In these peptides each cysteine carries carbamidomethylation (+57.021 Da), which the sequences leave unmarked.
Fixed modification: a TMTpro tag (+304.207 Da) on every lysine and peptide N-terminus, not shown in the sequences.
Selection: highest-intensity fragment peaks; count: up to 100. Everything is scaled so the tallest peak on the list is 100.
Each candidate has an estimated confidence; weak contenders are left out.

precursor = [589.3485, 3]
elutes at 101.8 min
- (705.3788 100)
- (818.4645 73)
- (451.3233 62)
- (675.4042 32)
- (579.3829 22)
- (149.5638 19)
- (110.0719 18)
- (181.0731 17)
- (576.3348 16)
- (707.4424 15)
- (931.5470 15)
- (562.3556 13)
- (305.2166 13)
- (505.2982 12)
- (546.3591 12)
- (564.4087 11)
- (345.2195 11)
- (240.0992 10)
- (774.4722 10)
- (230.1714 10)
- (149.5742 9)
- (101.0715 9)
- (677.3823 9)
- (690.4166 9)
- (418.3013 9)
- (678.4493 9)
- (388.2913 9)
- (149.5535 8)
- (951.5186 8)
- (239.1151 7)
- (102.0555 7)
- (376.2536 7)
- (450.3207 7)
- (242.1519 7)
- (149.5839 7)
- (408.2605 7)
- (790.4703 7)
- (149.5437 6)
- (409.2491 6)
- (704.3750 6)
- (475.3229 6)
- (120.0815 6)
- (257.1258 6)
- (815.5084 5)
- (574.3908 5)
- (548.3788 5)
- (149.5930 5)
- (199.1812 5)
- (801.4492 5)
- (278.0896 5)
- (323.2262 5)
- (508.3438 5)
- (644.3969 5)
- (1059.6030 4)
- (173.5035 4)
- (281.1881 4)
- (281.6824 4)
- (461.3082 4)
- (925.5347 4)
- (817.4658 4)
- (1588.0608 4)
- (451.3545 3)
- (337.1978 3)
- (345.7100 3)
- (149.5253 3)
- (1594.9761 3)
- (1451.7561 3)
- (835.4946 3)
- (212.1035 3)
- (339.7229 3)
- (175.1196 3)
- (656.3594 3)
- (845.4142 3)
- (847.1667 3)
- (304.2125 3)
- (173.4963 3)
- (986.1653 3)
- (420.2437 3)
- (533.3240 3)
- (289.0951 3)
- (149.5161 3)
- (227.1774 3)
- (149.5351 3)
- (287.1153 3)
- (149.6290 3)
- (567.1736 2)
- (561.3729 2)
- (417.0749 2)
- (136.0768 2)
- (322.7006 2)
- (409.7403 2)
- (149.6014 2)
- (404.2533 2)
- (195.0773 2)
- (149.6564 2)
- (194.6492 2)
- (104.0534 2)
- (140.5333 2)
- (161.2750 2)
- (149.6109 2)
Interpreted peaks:
mz,ion
705.3788,b4
818.4645,b5
451.3233,y1
579.3829,y2
576.3348,b3
707.4424,y3
931.5470,b6
562.3556,y2-NH3
305.2166,tag ion
505.2982,b2
101.0715,imm. Q
677.3823,a4
690.4166,y3-NH3
102.0555,imm. E
376.2536,b1
242.1519,internal LQ
790.4703,a5
257.1258,internal QQ
199.1812,internal LL-CO
1059.6030,b7
281.6824,y2-NH3^2
345.7100,y3-NH3^2
835.4946,y4
227.1774,internal LL
561.3729,y2-H2O
409.7403,y4-NH3^2
Ranked matches: {"AEAELLQQQK": 0.99}
Modified residues: only the fixed ones; Chemical formula: C65[13C]14H134N16[15N]4O24; Share of listed intensity explained: 51%; Cleavages seen: 9 of 9; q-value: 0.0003; Species: Mus musculus; Observed mass: 1765.024 Da; Residues whose order the peaks leave open: none

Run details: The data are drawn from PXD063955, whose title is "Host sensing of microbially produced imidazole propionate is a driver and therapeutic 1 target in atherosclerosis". Sample: Mus musculus. Protein digestion was performed with trypsin. Tandem mass spectra were obtained on Orbitrap Fusion by means of HCD fragmentation.